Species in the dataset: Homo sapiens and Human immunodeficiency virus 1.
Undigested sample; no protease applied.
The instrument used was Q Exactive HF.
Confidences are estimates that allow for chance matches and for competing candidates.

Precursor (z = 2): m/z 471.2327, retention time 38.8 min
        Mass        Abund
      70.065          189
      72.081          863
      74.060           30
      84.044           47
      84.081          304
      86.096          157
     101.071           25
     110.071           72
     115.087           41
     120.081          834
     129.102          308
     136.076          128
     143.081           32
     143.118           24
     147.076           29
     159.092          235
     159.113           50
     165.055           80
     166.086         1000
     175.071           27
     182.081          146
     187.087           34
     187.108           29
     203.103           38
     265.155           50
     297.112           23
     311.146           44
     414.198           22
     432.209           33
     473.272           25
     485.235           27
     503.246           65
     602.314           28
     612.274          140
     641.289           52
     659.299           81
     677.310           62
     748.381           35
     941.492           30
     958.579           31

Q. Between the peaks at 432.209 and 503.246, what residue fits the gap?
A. The residue mass of alanine (A) is 71.037, which matches the gap of 71.037.

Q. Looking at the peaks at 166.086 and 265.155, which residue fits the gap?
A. With a residue mass of 99.068, valine (V) matches the gap of 99.069.

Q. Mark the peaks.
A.
mz,ion
166.086,y1
72.081,V immonium
120.081,F immonium
84.081,K-NH3 immonium
659.299,b7-H2O
503.246,b5
677.310,b7
159.113,internal-SV-CO
265.155,y2
84.044,E-H2O immonium
432.209,b4
147.076,a2
187.108,internal-SV
485.235,b5-H2O
175.071,b2
414.198,b4-H2O

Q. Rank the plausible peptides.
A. SSKEASSVF, 95%

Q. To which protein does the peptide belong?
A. DEP domain-containing protein 1A (DEPDC1, Q5TB30, Homo sapiens), residues 433 to 441.

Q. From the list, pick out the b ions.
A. b2, b4, b5 and b7.

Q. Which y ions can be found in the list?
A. y1 and y2.